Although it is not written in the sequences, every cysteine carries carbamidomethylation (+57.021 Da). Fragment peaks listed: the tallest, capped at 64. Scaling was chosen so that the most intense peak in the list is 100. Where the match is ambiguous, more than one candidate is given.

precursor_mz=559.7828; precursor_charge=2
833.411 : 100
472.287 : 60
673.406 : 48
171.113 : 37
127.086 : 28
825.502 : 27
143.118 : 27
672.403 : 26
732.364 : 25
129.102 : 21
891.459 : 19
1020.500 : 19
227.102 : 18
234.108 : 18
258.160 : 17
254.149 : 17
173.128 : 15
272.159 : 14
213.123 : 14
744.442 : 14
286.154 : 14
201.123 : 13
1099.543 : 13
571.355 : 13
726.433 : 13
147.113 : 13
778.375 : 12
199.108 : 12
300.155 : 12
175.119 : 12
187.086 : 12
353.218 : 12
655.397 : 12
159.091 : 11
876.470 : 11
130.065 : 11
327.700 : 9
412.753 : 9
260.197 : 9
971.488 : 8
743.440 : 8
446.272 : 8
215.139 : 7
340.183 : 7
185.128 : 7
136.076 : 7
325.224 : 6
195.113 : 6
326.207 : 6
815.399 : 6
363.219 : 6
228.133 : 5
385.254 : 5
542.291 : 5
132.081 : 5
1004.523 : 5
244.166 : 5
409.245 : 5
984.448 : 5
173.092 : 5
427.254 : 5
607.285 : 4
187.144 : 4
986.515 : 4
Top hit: VWTGNDALSR [very likely]
Modifications: none; Theoretical neutral mass: 1117.5516 Da; Precursor error: -0.5 ppm; Explained intensity: 25%; Bonds covered: 4 of 9; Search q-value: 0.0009; Residues the ladder does not order: V1-W2, G4-D6, A7-S9
Ions assigned: [(175.119, "y1"), (446.272, "y4"), (732.364, "y7"), (833.411, "y8"), (286.154, "b2"), (815.399, "y8-H2O"), (258.160, "a2"), (254.149, "int ALS-H2O"), (272.159, "int ALS"), (300.155, "int DAL"), (159.091, "immonium W")]

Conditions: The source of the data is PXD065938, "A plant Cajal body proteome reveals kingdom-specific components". The biological material was derived from Nicotiana benthamiana. Sample conditions: material: leaf nuclear fractions and isolated Cajal bodies; extract: fluorescence-activated sorted nuclei and particles, crosslink reversed; method: label-free, Orbitrap Exploris 480, top20 HCD; pooled peak list. Proteins were cut into peptides with trypsin. Fragments with a clear isotope pattern were recalculated as singly charged ions.